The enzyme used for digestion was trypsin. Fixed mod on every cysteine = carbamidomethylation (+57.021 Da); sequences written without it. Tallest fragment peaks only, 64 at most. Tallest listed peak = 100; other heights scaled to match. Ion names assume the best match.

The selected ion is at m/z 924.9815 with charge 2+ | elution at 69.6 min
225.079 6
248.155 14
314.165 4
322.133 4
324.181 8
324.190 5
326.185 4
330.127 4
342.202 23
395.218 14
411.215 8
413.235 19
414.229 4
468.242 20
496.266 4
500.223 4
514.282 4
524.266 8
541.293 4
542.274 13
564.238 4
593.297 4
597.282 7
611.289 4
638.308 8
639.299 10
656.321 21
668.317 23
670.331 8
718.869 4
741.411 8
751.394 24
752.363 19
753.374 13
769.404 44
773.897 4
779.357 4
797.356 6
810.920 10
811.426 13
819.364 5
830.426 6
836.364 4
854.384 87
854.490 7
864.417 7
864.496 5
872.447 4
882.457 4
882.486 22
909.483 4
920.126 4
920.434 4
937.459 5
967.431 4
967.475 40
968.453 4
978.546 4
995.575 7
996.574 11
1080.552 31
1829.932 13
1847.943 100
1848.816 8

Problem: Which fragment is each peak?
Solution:
248.16,y2 +TK
411.22,y3 +Y
468.24,y4 +G
597.28,y5 +E
668.32,y6 +A
797.36,y7 +E
854.38,y8 +G
967.48,y9 +L
1080.55,y10 +I
718.87,y13^2 +ENI
810.92,y15^2 +LA
342.20,b3 +EVL
413.24,b4 +A
542.27,b5 +E
656.32,b6 +N
769.40,b7 +I
882.49,b8 +I
995.58,b9 +L
779.36,y7-H2O
836.36,y8-H2O
324.19,b3-H2O
524.27,b5-H2O
638.31,b6-H2O
639.30,b6-NH3
751.39,b7-H2O
752.36,b7-NH3
864.50,b8-H2O
978.55,b9-NH3
514.28,a5
741.41,a7
854.49,a8
330.13,int(EAE)
811.43,y15^2 M+1

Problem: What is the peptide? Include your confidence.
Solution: EVLAENIILGEAEGYTK
Chance of being right: 0.99